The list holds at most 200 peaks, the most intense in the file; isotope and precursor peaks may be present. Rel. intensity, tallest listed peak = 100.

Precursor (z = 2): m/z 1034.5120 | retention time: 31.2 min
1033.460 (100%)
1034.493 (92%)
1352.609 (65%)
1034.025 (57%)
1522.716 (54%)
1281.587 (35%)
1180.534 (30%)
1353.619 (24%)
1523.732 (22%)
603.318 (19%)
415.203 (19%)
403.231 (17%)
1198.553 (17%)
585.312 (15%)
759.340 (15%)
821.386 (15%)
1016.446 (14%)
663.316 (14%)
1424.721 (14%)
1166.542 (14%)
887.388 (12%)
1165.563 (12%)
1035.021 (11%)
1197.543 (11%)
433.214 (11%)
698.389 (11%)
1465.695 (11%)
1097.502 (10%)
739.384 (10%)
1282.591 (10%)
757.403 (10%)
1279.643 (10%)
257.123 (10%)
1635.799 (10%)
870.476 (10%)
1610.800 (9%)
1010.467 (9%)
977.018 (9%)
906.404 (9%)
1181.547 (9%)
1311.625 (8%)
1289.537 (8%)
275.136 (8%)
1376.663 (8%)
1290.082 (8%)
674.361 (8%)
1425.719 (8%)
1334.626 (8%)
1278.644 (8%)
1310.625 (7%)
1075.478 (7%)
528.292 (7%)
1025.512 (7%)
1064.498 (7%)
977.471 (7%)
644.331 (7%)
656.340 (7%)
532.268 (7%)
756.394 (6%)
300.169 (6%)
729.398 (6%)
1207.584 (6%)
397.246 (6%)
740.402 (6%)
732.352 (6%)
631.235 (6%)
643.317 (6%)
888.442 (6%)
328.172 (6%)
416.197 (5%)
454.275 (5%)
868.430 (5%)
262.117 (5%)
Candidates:
1. ITMSLGIATFPDSAMEKQQ, 99%
Molecular formula: C89H146N22O30S2 | Theoretical neutral mass: 2067.0017 Da | Mass error: +3.8 ppm | Explained intensity: 44% | From protein: diguanylate cyclase (HNV28_36875, A0A7Y4IR32) | Observed mass: 2067.009 Da | Specificity: one end was not made by the enzyme | Order taken from the database: I1-S4, F10-D12, S13-A14
Fragment matches:
- y2, 275.136
- y3, 403.231
- y4, 532.268
- y5, 663.316
- y7, 821.386
- y10, 1180.534
- y11, 1281.587
- y12, 1352.609
- y13, 1465.695
- y14, 1522.716
- y15, 1635.799
- b4, 433.214
- b6, 603.318
- y2-H2O, 257.123
- y9-NH3, 1016.446
- y12-H2O, 1334.626
- b3-H2O, 328.172
- b4-H2O, 415.203
- b5-H2O, 528.292
- b6-H2O, 585.312
- b7-H2O, 698.389
- b9-H2O, 870.476
- b17-H2O++, 888.442
- parent-H2O++, 1025.512
- y10 13C, 1181.547
- y11 13C, 1282.591
- y12 13C, 1353.619
- y14 13C, 1523.732

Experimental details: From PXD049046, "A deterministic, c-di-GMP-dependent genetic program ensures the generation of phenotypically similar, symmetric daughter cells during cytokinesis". The sample material stems from Myxococcus xanthus. The protease here was trypsin. Mass spectrometer: Orbitrap Exploris 480. Fragmentation method: HCD.